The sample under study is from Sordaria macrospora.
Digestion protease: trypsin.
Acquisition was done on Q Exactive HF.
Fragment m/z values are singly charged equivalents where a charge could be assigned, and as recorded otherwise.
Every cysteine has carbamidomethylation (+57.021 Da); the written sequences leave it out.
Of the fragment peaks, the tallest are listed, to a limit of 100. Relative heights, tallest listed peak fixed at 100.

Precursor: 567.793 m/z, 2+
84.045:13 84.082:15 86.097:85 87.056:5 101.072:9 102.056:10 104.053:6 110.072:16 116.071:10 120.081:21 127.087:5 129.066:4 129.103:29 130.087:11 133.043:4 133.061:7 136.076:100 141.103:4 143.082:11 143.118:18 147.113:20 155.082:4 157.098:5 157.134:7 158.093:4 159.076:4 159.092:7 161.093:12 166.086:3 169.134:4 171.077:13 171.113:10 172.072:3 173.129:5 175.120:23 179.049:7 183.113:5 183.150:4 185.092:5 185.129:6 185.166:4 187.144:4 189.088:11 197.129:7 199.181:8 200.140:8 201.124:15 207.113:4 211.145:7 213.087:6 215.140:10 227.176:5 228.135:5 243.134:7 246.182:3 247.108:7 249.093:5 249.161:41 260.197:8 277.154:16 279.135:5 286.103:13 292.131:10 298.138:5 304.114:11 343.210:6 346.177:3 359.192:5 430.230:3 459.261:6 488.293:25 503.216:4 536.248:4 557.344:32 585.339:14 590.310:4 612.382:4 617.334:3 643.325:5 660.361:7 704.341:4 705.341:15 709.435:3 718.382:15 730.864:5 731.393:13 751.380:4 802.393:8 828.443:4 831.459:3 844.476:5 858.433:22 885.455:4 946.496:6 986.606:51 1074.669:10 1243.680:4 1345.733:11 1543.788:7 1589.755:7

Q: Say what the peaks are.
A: 147.11 (y1 +K), 488.29 (y4 +PLM), 617.33 (y5 +E), 718.38 (y6 +T), 831.46 (y7 +I), 946.50 (y8 +D), 189.09 (b2 +ST), 304.11 (b3 +D), 129.10 (y1-H2O), 130.09 (y1-NH3), 171.08 (b2-H2O), 286.10 (b3-H2O), 161.09 (a2), 84.05 (immonium E-H2O), 84.08 (immonium K-NH3), 86.10 (immonium L/I), 102.06 (immonium E), 104.05 (immonium M)

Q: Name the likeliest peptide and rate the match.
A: STDITEPLMK 98%